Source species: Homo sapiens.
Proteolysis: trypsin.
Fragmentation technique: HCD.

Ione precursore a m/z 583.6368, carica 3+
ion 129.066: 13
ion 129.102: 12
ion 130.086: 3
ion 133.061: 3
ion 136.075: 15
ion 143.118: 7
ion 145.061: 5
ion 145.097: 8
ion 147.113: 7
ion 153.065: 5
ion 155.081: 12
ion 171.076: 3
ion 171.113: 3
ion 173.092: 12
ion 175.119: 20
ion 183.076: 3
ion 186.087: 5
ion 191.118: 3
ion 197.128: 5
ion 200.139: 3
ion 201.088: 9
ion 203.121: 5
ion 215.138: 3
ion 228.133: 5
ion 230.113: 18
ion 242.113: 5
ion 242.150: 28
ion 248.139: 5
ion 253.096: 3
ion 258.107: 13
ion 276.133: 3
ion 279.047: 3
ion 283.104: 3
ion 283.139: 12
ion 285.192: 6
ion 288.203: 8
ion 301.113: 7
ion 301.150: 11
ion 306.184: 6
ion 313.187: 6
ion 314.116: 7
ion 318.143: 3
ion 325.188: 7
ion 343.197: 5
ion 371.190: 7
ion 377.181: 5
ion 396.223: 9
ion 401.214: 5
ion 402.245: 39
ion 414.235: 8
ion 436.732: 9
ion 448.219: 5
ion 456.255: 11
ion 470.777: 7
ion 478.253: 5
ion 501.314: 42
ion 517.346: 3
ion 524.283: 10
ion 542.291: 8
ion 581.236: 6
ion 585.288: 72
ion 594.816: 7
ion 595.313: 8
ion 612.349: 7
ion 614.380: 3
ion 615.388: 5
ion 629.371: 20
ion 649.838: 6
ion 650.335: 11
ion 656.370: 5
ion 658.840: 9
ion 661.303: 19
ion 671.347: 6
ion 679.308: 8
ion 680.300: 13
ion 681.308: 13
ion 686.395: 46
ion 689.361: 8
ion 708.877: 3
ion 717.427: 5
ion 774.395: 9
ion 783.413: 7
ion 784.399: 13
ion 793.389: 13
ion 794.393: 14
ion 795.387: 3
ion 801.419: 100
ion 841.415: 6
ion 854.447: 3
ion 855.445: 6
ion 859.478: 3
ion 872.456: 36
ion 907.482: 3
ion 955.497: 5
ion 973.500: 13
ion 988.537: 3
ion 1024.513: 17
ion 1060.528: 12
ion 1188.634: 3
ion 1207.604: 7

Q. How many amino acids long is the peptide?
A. Residues: 17.

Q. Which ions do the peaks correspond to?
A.
129.066: b2
143.118: int. GI-CO
145.097: int. AT-CO
155.081: int. AT-H2O
171.113: int. GI
173.092: int. AT
175.119: y1
186.087: int. GQ
200.139: int. QV-CO
228.133: int. QV
230.113: int. TQ
242.150: b3
248.139: int. QF-CO
276.133: int. QF
283.139: int. ATQ-H2O
285.192: a4
288.203: y2
301.113: int. N[+0.9840]GQ
301.150: int. ATQ
313.187: b4
343.197: int. GIAT
377.181: int. TQF
396.223: b5-H2O
401.214: y7 2+
402.245: y3
414.235: b5
436.732: y8 2+
448.219: int. ATQF
478.253: y9-H2O 2+
501.314: y4
524.283: b6-H2O
542.291: b6
612.349: y5-NH3
629.371: y5
671.347: b7-H2O
686.395: y6
689.361: b7
784.399: y7-NH3
801.419: y7
872.456: y8
955.497: y9-H2O
973.500: y9
1060.528: y10
1207.604: y11

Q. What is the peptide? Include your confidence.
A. AGIATQFSTAN[+0.9840]GQVNLR
Confidence: firm